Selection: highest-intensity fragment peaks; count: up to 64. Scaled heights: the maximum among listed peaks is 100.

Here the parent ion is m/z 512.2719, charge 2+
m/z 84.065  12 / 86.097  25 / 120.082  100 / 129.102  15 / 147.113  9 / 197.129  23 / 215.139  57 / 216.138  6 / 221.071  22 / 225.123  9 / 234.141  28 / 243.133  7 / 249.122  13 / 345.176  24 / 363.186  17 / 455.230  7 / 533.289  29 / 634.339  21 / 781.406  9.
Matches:
1. ELFTGIESK 99%
Modifications: none | Molecular formula: C46H74N10O16 | Matched intensity: 84% | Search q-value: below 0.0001 | Protein: Acetyl-coenzyme A carboxylase carboxyl transferase subunit beta (accD, P0CC08)
Ion assignments:
m/z 84.065  12 <?> / 86.097  25 <imm. L/I> / 120.082  100 <imm. F> / 129.102  15 <y1-H2O> / 147.113  9 <y1> / 197.129  23 <?> / 215.139  57 <a2> / 216.138  6 <?> / 221.071  22 <?> / 225.123  9 <b2-H2O> / 234.141  28 <y2> / 243.133  7 <b2> / 249.122  13 <FT internal> / 345.176  24 <y3-H2O> / 363.186  17 <y3> / 455.230  7 <?> / 533.289  29 <y5> / 634.339  21 <y6> / 781.406  9 <y7>.

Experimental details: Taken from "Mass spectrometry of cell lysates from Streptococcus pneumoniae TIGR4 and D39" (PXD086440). Species in the dataset: Streptococcus pneumoniae TIGR4 and Streptococcus pneumoniae D39. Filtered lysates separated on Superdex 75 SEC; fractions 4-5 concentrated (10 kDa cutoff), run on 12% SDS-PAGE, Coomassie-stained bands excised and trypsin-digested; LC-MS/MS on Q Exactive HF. The sample: strain: D39; genotype: wild type; material: cell lysate; extract: size-exclusion fractions 4-5, >10 kDa, SDS-PAGE band. Protein digestion was performed with trypsin. The instrument was Q Exactive HF.